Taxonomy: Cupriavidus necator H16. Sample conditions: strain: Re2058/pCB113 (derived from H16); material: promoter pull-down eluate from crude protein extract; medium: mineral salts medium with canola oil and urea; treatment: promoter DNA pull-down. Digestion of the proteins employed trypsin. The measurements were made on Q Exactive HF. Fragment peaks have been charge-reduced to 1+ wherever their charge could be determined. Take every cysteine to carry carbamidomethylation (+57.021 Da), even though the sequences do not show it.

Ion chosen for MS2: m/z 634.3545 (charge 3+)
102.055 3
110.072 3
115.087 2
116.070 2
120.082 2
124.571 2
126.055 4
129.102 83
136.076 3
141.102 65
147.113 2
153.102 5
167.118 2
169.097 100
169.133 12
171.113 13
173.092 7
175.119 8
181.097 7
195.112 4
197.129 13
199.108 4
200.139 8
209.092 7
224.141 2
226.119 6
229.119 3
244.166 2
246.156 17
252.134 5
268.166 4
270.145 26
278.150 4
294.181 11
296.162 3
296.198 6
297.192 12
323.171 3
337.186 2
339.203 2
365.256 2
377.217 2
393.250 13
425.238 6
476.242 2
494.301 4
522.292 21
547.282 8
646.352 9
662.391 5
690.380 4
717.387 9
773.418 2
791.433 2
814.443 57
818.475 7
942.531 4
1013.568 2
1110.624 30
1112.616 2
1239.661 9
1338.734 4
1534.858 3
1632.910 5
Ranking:
* PATPPVVEPAKPAVATEAR - 0.99
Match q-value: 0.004
Stretches of unproven order: P1-A2, P5-V6, T16-E17
Fragment assignments:
| m/z | ion |
|---|---|
| 102.055 | immonium E |
| 141.102 | a(2) |
| 167.118 | internal PP-CO |
| 169.097 | b(2) |
| 169.133 | internal PV-CO |
| 171.113 | internal AV |
| 173.092 | internal AT |
| 175.119 | y(1) |
| 181.097 | internal TP-H2O |
| 195.112 | internal PP |
| 197.129 | internal PV |
| 199.108 | internal TP |
| 200.139 | internal AK |
| 229.119 | internal VE |
| 246.156 | y(2) |
| 252.134 | b(3)-H2O |
| 268.166 | internal PAV |
| 270.145 | b(3) |
| 278.150 | internal TPP-H2O |
| 294.181 | internal PPV |
| 296.162 | internal TPP |
| 296.198 | internal PVV |
| 297.192 | internal PAK |
| 339.203 | internal PAVA |
| 393.250 | internal PPVV |
| 425.238 | internal PVVE |
| 476.242 | y(4) |
| 522.292 | internal PPVVE |
| 547.282 | y(5) |
| 646.352 | y(6) |
| 662.391 | b(7) |
| 717.387 | y(7) |
| 773.418 | b(8)-H2O |
| 791.433 | b(8) |
| 814.443 | y(8) |
| 942.531 | y(9) |
| 1013.568 | y(10) |
| 1110.624 | y(11) |
| 1239.661 | y(12) |
| 1338.734 | y(13) |
| 1534.858 | y(15) |